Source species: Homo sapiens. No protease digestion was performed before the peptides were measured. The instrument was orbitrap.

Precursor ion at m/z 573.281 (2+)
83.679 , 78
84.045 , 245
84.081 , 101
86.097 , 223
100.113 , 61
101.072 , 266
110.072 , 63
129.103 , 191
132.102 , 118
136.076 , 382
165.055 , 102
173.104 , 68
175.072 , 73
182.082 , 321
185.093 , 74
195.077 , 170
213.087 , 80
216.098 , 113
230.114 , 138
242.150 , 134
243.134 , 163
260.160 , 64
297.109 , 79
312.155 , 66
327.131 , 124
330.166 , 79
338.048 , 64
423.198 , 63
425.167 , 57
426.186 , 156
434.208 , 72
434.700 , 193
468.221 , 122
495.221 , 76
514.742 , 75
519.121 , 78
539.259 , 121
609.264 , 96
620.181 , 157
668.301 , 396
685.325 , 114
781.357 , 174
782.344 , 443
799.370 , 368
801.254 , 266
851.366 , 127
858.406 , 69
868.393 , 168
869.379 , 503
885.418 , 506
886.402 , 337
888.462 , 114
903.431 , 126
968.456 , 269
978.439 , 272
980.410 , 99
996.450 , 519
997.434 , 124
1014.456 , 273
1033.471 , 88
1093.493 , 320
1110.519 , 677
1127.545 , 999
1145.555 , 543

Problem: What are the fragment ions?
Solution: 132.102 [y1 +L]; 260.160 [y2 +Q]; 888.462 [y8]; 685.325 [b6]; 799.370 [b7 +N]; 886.402 [b8 +S]; 1014.456 [b9 +Q]; 242.150 [y2-H2O]; 243.134 [y2-NH3]; 330.166 [y3-NH3]; 468.221 [b4-NH3]; 539.259 [b5-NH3]; 668.301 [b6-NH3]; 781.357 [b7-H2O]; 782.344 [b7-NH3]; 868.393 [b8-H2O]; 869.379 [b8-NH3]; 434.700 [b8-H2O²⁺]; 996.450 [b9-H2O]; 997.434 [b9-NH3]; 101.072 [a1]; 230.114 [a2]; 858.406 [a8]; 1145.555 [precursor]; 84.045 [imm. E-H2O]; 86.097 [imm. L/I]

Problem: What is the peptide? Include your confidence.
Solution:
1) QEARAENSQL [very strong, 99%]